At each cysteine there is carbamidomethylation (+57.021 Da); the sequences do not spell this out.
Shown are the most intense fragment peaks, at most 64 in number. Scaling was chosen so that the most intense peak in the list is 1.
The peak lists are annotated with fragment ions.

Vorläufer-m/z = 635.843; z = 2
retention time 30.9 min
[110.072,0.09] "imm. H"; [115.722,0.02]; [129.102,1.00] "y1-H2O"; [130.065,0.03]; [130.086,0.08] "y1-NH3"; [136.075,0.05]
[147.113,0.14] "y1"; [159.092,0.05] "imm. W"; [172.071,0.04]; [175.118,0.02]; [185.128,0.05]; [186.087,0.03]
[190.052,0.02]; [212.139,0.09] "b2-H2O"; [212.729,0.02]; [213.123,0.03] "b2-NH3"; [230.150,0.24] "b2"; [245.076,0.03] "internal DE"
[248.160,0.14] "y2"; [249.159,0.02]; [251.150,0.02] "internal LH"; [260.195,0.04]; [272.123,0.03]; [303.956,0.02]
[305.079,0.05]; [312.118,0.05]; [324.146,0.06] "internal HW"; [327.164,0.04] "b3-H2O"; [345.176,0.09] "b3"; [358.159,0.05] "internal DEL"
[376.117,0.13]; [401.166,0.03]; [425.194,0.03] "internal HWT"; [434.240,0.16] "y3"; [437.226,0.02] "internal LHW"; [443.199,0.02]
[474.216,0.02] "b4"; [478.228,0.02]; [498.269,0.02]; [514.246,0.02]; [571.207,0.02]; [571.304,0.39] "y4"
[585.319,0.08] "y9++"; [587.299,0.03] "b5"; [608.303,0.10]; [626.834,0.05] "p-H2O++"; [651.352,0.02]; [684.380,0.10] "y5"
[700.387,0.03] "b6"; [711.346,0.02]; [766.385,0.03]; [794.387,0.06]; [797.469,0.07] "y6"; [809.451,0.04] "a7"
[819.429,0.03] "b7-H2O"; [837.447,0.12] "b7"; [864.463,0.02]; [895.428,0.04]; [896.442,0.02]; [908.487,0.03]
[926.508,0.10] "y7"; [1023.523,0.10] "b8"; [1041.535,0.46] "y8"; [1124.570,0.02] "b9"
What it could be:
1. TKDELLHWTK 99%
Modified residues: none | Theoretical neutral mass: 1269.6717 Da | Cleavages seen: 9 of 9 | Protein match: Titin (Ttn, A2ASS6) | Protein positions: 2040-2049 | Residues the ladder does not order: none

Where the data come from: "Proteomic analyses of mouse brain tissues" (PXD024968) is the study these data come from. Species: Mus musculus. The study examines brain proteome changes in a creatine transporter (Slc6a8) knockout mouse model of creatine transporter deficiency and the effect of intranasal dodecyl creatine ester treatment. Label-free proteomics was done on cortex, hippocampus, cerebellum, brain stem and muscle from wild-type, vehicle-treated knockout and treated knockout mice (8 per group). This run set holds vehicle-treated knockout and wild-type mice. Protein digestion was performed with trypsin. Spectra were acquired by HCD fragmentation; the instrument was Q Exactive HF.